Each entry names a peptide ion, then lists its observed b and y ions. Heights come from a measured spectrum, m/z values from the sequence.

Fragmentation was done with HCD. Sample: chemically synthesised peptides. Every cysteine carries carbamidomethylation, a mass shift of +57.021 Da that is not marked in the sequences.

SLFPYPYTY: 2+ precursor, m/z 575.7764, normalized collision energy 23
- 182.081 100 "y1"
- 201.123 30 "b2"
- 283.129 28 "y2"
- 348.192 15 "b3"
- 445.245 3 "b4"
- 543.245 31 "y4"
- 608.308 9 "b5"
- 705.361 4 "b6"
- 706.308 2 "y5"
- 803.361 26 "y6"
- 868.424 15 "b7"
- 950.429 12 "y7"

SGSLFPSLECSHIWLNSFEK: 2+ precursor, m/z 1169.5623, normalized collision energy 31
- 145.061 4 "b2"
- 147.113 10 "y1"
- 232.093 57 "b3"
- 276.155 15 "y2"
- 345.177 49 "b4"
- 423.224 15 "y3"
- 492.245 28 "b5"
- 510.256 27 "y4"
- 589.298 5 "b6"
- 624.299 34 "y5"
- 676.330 3 "b7"
- 737.383 29 "y6"
- 775.359 4 "y12++"
- 789.414 5 "b8"
- 831.901 6 "y13++"
- 875.417 10 "y14++"
- 914.938 9 "b16++"
- 918.457 4 "b9"
- 923.462 76 "y7"
- 923.943 100 "y15++"
- 997.477 30 "y16++"
- 1036.546 21 "y8"
- 1173.605 16 "y9"
- 1260.637 12 "y10"
- 1302.578 9 "b12"
- 1415.662 13 "b13"
- 1420.668 20 "y11"
- 1549.710 16 "y12"
- 1601.742 5 "b14"
- 1662.794 6 "y13"
- 1749.827 10 "y14"
- 1828.869 9 "b16"
- 1846.879 72 "y15"
- 1993.948 5 "y16"

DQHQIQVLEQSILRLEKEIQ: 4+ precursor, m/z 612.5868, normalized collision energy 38
- 147.076 17 "y1"
- 244.093 4 "b2"
- 255.109 3 "b4++"
- 260.160 12 "y2"
- 311.651 13 "b5++"
- 375.680 28 "b6++"
- 381.152 37 "b3"
- 389.203 3 "y3"
- 425.214 14 "b7++"
- 509.210 100 "b4"
- 514.809 4 "y8++"
- 517.298 7 "y4"
- 571.351 5 "y9++"
- 614.867 15 "y10++"
- 622.294 76 "b5"
- 678.896 15 "y11++"
- 743.417 20 "y12++"
- 750.353 74 "b6"
- 799.959 10 "y13++"
- 849.421 38 "b7"
- 915.526 4 "y7"
- 962.505 3 "b8"
- 1028.610 6 "y8"
- 1141.694 4 "y9"
- 1228.726 10 "y10"

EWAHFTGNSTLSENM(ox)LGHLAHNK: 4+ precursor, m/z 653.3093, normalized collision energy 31
- 147.113 17 "y1"
- 261.156 23 "y2"
- 316.129 3 "b2"
- 398.215 20 "y3"
- 469.252 20 "y4"
- 575.793 22 "y10++"
- 640.314 34 "y11++"
- 671.294 5 "b5"
- 683.830 100 "y12++"
- 719.395 6 "y6"
- 738.341 4 "b20+++"
- 740.372 48 "y13++"
- 776.416 24 "y7"
- 790.896 7 "y14++"
- 834.412 7 "y15++"
- 943.406 16 "b8"

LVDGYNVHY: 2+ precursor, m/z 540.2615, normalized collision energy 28
- 182.081 14 "y1"
- 213.160 25 "b2"
- 319.140 25 "y2"
- 328.187 6 "b3"
- 418.208 3 "y3"
- 449.725 5 "b8++"
- 483.719 2 "y8++"
- 532.251 3 "y4"
- 695.315 4 "y5"
- 752.336 18 "y6"
- 761.383 4 "b7"
- 867.363 100 "y7"
- 898.442 5 "b8"
- 966.432 15 "y8"

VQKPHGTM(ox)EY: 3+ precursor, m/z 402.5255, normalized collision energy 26
- 182.081 100 "y1"
- 228.134 64 "b2"
- 356.229 3 "b3"
- 374.709 21 "b7++"
- 448.226 73 "b8++"
- 512.748 92 "b9++"
- 590.341 5 "b5"
- 748.410 2 "b7"

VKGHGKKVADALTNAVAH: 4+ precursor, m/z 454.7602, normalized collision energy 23
- 156.077 40 "y1"
- 163.595 1 "y3++"
- 199.113 3 "y4++"
- 211.629 1 "b4++"
- 227.114 33 "y2"
- 228.171 5 "b2"
- 256.135 12 "y5++"
- 285.192 1 "b3"
- 304.187 1 "b6++"
- 306.659 34 "y6++"
- 326.182 33 "y3"
- 340.870 4 "b10+++"
- 363.201 3 "y7++"
- 364.549 26 "b11+++"
- 368.235 2 "b7++"
- 397.219 46 "y4"
- 402.244 100 "b12+++"
- 417.769 1 "b8++"
- 422.251 4 "b4"
- 435.926 69 "b13+++"
- 453.288 4 "b9++"
- 473.940 14 "b14+++"
- 497.619 7 "b15+++"
- 510.801 8 "b10++"
- 511.262 74 "y5"
- 530.290 5 "y16+++"
- 546.320 85 "b11++"
- 554.321 1 "b17+++"
- 572.988 3 "y17+++"
- 602.862 90 "b12++"
- 607.367 2 "b6"
- 612.310 51 "y6"
- 653.385 24 "b13++"
- 710.407 17 "b14++"
- 725.394 1 "y7"
- 745.926 4 "b15++"
- 795.460 1 "b16++"
- 834.531 1 "b8"